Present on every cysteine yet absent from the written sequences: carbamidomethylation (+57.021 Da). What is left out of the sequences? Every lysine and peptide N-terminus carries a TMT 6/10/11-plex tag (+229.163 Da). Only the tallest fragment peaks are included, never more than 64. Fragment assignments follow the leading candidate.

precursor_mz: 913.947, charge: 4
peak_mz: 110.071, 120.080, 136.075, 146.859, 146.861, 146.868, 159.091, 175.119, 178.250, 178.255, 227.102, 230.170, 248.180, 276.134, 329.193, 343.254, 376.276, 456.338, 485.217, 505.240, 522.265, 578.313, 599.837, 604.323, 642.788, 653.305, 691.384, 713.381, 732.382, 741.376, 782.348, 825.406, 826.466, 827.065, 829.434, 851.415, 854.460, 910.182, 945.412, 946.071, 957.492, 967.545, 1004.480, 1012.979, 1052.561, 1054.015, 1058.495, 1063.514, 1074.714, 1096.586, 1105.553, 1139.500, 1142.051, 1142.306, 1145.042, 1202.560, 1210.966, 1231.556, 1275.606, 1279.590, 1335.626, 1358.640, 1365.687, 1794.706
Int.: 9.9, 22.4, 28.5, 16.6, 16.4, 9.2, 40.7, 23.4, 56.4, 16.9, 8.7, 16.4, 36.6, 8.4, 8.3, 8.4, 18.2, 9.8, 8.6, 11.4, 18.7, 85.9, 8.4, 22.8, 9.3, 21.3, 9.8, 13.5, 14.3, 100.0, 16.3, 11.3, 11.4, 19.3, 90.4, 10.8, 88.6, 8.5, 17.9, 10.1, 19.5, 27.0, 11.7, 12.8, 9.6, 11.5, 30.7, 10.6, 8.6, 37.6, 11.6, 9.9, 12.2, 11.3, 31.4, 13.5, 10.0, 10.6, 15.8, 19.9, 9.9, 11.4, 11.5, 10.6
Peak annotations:
- 110.071: immonium H
- 120.080: immonium F
- 136.075: immonium Y
- 159.091: immonium W
- 175.119: y1
- 227.102: int(EP)
- 230.170: tag ion
- 276.134: int(FQ)
- 485.217: int(QPQM)
- 578.313: b3
- 604.323: y5
- 713.381: a4
- 732.382: y6
- 741.376: b4
- 826.466: a5
- 829.434: y7
- 854.460: b5
- 957.492: y8
- 967.545: b6
- 1096.586: b7
- 1202.560: b17-NH3++
- 1365.687: b10
Call: GYQYLLEPGDFRHWNEWGAFQPQMQAVR, probability 0.90
Mods: only the fixed ones; Chemical formula: C166[13C]4H239N44[15N]O44S; Bonds covered: 11 of 27; From protein: Beta-crystallin B1 (CRYBB1, P07318); Protein positions: 204-231; Neutral mass: 3651.759 Da; Order taken from the database: G1-Q3, P8-D10, F11-F20, M24-V27

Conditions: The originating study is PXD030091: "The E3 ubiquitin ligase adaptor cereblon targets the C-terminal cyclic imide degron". Organisms in this study: Homo sapiens and Bos taurus. The sample: material: eye lens; extract: tryptic peptides, high-pH reversed-phase fraction; fraction: 4. Enzymatic digestion was performed using trypsin. Mass spectrometer: Orbitrap Fusion Lumos. Fragmentation method: HCD.